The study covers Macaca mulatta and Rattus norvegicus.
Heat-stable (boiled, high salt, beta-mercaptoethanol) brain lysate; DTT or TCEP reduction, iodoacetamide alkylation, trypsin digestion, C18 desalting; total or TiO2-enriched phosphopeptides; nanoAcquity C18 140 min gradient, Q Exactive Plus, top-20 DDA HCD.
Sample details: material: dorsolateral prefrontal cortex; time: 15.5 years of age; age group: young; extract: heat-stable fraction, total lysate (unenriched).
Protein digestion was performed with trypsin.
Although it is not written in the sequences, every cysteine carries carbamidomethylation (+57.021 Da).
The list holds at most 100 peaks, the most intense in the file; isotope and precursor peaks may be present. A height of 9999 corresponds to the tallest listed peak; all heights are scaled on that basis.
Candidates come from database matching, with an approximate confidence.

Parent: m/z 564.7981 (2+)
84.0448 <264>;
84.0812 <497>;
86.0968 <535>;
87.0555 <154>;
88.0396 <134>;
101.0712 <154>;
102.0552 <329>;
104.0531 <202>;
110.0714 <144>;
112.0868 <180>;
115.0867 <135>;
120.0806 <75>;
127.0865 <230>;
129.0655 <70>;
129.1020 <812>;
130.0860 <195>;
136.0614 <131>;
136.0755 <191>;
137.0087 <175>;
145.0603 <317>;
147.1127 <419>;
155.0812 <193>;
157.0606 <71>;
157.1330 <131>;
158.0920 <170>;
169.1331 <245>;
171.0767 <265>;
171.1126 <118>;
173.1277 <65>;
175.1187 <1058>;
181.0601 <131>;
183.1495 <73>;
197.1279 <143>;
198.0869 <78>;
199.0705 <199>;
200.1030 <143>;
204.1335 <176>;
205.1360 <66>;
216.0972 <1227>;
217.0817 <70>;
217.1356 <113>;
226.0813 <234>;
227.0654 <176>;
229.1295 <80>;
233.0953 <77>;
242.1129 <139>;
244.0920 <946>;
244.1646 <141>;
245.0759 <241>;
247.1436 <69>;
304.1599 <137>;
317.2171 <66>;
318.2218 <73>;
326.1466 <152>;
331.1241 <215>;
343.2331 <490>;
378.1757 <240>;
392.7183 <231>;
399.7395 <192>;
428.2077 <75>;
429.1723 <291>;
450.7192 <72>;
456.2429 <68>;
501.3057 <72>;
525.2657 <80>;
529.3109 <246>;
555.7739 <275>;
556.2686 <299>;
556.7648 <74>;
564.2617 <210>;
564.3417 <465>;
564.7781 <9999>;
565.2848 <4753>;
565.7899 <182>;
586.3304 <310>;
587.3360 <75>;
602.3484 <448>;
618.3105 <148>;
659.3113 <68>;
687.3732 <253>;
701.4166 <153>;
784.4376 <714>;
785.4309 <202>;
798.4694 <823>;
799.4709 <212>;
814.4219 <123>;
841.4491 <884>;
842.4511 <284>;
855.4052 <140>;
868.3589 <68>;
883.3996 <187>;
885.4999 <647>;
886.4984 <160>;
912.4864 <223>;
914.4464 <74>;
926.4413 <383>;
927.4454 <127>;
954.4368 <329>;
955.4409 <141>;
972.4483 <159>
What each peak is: y1 +K 147.11, y3 +PV 343.23, y5 +SA 501.31, y6 +T 602.35, y7 +V 701.42, y8 +P 798.47, y8^2 399.74, y9 +S 885.50, b2 +NE 244.09, b3 +S 331.12, y1-H2O 129.10, y1-NH3 130.09, b2-H2O 226.08, b2-NH3 227.07, a1 87.06, a2 216.10, internal PVTSA 456.24, immonium E-H2O 84.04, immonium K-NH3 84.08, immonium E 102.06, y8 13C 799.47, y9 13C 886.50
Best candidate: NESPVTSAPVK
Reliability: very strong
Modified residues: none | Elemental formula: C48H81N13O18 | Neutral mass: 1127.582 Da | Residues the ladder does not order: N1-E2, S7-A8, P9-V10